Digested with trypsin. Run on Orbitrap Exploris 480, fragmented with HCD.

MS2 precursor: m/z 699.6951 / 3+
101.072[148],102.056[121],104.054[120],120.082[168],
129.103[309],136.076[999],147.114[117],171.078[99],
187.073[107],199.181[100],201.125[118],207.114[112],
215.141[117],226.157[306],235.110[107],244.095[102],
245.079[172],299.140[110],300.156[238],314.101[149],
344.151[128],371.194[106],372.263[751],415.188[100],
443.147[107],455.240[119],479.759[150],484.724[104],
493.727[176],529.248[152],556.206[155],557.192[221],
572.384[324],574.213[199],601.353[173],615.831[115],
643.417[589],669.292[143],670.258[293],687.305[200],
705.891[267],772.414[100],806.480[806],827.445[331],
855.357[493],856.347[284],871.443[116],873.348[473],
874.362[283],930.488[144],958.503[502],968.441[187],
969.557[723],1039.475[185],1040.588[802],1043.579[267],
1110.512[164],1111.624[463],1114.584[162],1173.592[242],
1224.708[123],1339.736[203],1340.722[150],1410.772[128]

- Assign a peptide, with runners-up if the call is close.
    QSDENIADLAAYYASLPKK [confident]

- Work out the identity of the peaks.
  101.07: a1; 102.06: immonium E; 129.10: y1-H2O; 136.08: immonium Y; 147.11: y1; 187.07: internal AD; 201.13: internal SL; 207.11: internal AY-CO; 226.16: internal PK; 235.11: internal AY; 244.10: internal EN; 245.08: internal DE; 300.16: internal IAD; 314.10: b3-NH3; 371.19: internal ADLA; 372.26: y3; 443.15: b4-NH3; 556.21: b5-H2O; 557.19: b5-NH3; 572.38: y5; 574.21: b5; 643.42: y6; 669.29: b6-H2O; 687.31: b6; 705.89: y13^2; 806.48: y7; 855.36: b8-H2O; 856.35: b8-NH3; 968.44: b9-H2O; 969.56: y8; 1039.48: b10-H2O; 1040.59: y9; 1110.51: b11-H2O; 1111.62: y10; 1224.71: y11; 1339.74: y12; 1410.77: y13

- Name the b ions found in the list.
  b5 and b6.

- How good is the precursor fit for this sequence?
  +9.9 ppm, based on a calculated m/z of 699.6881.